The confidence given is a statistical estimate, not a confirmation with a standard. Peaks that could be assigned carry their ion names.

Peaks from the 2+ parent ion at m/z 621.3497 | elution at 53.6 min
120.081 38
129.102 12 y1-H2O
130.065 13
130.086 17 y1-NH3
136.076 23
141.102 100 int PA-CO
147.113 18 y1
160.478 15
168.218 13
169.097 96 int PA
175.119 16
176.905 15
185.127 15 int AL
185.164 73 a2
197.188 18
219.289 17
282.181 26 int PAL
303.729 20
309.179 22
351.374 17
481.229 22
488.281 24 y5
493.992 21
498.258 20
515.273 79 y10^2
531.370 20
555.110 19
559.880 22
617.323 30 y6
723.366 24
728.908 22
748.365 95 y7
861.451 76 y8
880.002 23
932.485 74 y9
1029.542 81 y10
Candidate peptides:
1. LVPALMEGNVAK [very high]
Calculated mass: 1240.6849 Da
Precursor error: -0.1 ppm
Intensity explained: 66%
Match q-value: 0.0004

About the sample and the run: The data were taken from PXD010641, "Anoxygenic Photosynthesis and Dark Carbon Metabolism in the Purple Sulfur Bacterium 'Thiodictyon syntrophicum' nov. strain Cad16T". Sample from Candidatus Thiodictyon syntrophicum str. Cad16. The digestion used trypsin. Acquisition details: instrument Q Exactive, fragmentation HCD.